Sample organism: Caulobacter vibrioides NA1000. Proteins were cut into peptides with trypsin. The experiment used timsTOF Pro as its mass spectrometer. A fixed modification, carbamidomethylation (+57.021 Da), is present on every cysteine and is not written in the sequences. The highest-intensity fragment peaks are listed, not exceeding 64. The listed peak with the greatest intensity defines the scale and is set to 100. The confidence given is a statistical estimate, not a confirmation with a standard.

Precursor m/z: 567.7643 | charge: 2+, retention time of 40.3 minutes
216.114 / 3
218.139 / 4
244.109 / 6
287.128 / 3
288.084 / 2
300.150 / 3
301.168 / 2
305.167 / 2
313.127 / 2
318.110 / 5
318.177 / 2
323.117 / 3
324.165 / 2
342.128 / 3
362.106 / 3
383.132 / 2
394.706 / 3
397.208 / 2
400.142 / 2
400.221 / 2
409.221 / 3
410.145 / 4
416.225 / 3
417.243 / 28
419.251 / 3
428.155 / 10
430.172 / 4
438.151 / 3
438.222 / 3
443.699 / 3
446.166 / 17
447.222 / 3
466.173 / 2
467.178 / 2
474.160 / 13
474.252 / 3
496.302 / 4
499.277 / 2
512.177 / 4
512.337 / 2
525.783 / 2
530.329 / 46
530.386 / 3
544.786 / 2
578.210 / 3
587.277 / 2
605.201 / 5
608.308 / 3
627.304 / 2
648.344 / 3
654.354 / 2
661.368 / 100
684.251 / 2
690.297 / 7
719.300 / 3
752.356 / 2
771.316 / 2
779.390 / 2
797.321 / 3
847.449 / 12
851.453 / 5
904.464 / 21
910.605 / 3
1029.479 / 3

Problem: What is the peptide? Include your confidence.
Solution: DDGWMILER (confidence 0.99)

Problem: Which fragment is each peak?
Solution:
661.368	y5
530.329	y4
417.243	y3
904.464	y7
446.166	a4
474.160	b4
847.449	y6
244.109	int GW
605.201	b5
216.114	int GW-28
288.084	b3
400.221	y3-17